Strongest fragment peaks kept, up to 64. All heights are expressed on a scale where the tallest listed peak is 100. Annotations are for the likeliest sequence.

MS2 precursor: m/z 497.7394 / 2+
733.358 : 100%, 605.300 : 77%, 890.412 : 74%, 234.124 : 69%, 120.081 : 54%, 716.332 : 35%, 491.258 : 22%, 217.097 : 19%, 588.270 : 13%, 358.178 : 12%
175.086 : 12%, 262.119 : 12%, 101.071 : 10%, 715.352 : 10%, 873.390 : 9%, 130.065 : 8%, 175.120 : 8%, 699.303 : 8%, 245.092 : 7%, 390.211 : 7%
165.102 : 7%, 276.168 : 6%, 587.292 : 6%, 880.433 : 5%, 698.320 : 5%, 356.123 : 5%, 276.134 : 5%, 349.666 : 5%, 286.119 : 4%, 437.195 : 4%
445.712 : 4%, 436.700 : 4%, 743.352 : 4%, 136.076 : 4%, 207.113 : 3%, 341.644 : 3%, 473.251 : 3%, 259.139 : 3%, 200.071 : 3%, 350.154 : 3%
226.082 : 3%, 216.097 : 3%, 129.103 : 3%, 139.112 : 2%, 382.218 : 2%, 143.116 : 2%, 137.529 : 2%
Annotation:
mz,ion
175.120,y(1) +R
276.168,y(2) +T
390.211,y(3) +N
491.258,y(4) +T
605.300,y(5) +N
733.358,y(6) +Q
880.433,y(7) +F
262.119,b(2) +NF
259.139,y(2)-NH3
473.251,y(4)-H2O
587.292,y(5)-H2O
588.270,y(5)-NH3
715.352,y(6)-H2O
716.332,y(6)-NH3
358.178,y(6)-H2O^2
245.092,b(2)-NH3
234.124,a(2)
216.097,int(NT)
276.134,int(FQ)
101.071,imm(Q)
120.081,imm(F)
Peptide call: NFQNTNTR
Confidence: confident
Mods: none | Elemental formula: C40H63N15O15 | Bond coverage: 7 of 7 | Taxon: Saccharomyces cerevisiae | Precursor neutral mass: 993.464 Da | Stretches of unproven order: none

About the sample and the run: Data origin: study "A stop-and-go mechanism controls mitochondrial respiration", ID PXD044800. The biological material was derived from Saccharomyces cerevisiae. Sample conditions: material: mitochondria. Protease for the digest: trypsin. Acquisition was done on Orbitrap Exploris 480.